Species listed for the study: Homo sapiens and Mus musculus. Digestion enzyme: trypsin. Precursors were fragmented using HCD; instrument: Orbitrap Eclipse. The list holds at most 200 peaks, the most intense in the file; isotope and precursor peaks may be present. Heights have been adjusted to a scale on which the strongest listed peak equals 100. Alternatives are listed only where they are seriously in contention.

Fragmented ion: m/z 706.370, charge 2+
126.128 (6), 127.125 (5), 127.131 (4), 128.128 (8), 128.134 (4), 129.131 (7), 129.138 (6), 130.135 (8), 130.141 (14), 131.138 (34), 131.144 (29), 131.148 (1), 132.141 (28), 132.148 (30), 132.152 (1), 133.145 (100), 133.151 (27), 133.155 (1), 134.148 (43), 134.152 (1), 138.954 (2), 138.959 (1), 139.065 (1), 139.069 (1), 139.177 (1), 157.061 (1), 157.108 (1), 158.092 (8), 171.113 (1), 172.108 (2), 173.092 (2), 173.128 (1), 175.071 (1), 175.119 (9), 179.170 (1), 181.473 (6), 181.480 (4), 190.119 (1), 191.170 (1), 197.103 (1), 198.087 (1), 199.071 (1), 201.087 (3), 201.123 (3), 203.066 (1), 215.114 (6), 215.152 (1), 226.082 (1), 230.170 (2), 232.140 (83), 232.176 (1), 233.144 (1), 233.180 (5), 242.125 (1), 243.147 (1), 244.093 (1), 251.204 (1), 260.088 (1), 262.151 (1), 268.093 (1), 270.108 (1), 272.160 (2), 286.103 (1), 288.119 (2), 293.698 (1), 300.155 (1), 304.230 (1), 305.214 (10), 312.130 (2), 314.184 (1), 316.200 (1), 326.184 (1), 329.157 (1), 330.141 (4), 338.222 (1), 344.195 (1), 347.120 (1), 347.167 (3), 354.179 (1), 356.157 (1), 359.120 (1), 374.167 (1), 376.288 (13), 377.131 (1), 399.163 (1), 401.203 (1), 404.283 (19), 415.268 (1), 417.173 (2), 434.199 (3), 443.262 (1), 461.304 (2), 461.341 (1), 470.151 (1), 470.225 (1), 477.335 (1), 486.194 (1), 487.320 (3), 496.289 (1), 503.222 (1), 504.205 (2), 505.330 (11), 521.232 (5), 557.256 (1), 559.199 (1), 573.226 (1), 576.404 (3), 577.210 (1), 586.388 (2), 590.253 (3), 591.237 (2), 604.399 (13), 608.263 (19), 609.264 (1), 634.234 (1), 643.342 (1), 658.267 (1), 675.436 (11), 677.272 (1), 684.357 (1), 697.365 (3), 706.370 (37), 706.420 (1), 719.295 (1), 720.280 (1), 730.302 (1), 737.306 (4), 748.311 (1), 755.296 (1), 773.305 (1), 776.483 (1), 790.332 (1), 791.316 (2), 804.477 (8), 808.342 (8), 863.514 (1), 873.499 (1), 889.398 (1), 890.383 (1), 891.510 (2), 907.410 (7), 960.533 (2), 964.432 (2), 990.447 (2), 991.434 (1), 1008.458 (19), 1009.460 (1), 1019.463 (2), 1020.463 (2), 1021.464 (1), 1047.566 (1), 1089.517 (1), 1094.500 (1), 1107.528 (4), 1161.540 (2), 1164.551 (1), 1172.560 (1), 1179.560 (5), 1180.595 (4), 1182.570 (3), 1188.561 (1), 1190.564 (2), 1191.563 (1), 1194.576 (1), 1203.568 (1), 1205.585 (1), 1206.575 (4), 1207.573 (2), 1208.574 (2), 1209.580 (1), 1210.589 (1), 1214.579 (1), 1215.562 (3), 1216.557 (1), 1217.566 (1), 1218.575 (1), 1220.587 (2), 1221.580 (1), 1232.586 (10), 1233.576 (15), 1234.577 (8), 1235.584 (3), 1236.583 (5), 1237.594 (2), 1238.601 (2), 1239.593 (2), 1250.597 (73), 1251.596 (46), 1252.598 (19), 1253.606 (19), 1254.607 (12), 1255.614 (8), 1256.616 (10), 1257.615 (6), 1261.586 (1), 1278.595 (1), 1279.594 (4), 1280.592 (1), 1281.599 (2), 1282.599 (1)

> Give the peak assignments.
175.119: y1; 232.140: y2; 347.167: y3; 434.199: y4; 521.232: y5; 608.263: y6; 737.306: y7; 808.342: y8; 907.410: y9; 1008.458: y10; 404.283: b1; 505.330: b2; 604.399: b3; 675.436: b4; 804.477: b5; 891.510: b6; 1180.595: b9; 157.108: y1-H2O; 158.092: y1-NH3; 215.114: y2-NH3; 329.157: y3-H2O; 330.141: y3-NH3; 417.173: y4-NH3; 503.222: y5-H2O; 504.205: y5-NH3; 590.253: y6-H2O; 591.237: y6-NH3; 719.295: y7-H2O; 720.280: y7-NH3; 790.332: y8-H2O; 791.316: y8-NH3; 889.398: y9-H2O; 890.383: y9-NH3; 990.447: y10-H2O; 991.434: y10-NH3; 487.320: b2-H2O; 586.388: b3-H2O; 873.499: b6-H2O; 960.533: b7-H2O; 1047.566: b8-H2O; 376.288: a1; 477.335: a2; 576.404: a3; 776.483: a5; 863.514: a6; 697.365: p-H2O++; 706.370: p++; 157.061: int(SS-H2O); 171.113: int(VA); 173.092: int(AE-CO); 173.128: int(TV-CO); 175.071: int(SS); 201.087: int(AE); 201.123: int(TV); 203.066: int(SD); 260.088: int(SDG); 270.108: int(AES-H2O); 272.160: int(TVA); 288.119: int(AES); 300.155: int(VAE); 347.120: int(SSDG); 377.131: int(SSSD); 401.203: int(TVAE); 305.214: cleaved tag; 126.128: reporter; 127.125: reporter; 127.131: reporter; 128.128: reporter; 128.134: reporter; 129.131: reporter; 129.138: reporter; 130.135: reporter; 130.141: reporter; 131.138: reporter; 131.144: reporter; 131.148: reporter; 132.141: reporter; 132.148: reporter; 132.152: reporter; 133.145: reporter; 133.151: reporter; 133.155: reporter; 134.148: reporter; 134.152: reporter; 233.144: y2 isotope; 609.264: y6 isotope; 1009.460: y10 isotope

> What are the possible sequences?
[TMTpro]-VTVAESSSDGR 99%

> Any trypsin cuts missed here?
None.